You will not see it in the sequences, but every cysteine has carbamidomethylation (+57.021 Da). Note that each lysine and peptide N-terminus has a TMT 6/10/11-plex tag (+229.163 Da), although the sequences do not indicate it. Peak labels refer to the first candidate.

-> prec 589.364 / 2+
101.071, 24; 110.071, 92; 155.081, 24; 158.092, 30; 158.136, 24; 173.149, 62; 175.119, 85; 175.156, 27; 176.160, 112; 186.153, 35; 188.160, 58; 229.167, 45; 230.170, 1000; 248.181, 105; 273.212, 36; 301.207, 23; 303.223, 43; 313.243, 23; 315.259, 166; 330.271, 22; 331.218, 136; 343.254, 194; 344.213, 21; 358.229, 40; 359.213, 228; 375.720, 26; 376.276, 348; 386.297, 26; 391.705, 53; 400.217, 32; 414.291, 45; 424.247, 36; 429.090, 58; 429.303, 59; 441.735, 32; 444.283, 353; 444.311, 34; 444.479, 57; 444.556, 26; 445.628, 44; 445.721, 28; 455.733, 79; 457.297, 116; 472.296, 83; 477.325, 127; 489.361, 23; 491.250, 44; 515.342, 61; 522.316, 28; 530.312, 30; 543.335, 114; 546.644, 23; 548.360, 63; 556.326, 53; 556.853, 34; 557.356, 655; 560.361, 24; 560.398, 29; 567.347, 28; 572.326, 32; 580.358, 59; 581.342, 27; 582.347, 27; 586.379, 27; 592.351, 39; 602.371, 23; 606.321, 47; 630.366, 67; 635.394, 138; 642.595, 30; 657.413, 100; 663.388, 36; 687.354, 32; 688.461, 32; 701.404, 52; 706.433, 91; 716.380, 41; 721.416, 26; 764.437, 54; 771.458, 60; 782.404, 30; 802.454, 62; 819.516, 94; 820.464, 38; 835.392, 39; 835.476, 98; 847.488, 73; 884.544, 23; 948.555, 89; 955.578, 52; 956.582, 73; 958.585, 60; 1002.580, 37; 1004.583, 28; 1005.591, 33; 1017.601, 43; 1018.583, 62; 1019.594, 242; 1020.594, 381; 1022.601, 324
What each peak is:
230.170: cleaved tag
376.276: y1
359.213: b1
635.394: y4
331.218: a1
477.325: y2
543.335: b3
819.516: y6
706.433: y5
472.296: b2
630.366: b4
548.360: y3
802.454: b6
515.342: a3
580.358: precursor-H2O 2+
701.404: b5
602.371: a4
Top candidate: ELASATK, confident
PTMs: only the fixed ones | Theoretical neutral mass: 1176.7120 Da | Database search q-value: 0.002 | Neutral mass: 1176.713 Da | Order not shown by the fragments: none

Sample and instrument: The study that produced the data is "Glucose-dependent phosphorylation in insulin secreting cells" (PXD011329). The sample analysed here came from Rattus norvegicus. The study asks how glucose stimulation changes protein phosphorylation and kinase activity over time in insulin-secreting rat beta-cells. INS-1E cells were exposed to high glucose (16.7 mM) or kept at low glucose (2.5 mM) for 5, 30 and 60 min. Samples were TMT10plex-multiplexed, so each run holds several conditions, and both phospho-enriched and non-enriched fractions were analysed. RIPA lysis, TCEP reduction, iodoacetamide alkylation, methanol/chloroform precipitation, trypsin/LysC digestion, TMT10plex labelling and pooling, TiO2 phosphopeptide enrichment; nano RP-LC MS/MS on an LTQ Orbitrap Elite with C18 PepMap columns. The sample: strain: INS-1E; material: cell lysate; medium: Krebs-Ringer bicarbonate HEPES buffer; multiplexed conditions: high glucose 16.7 mM and low glucose 2.5 mM at 5, 30 and 60 min. The proteins underwent trypsin digestion. These spectra were measured on LTQ Orbitrap Elite.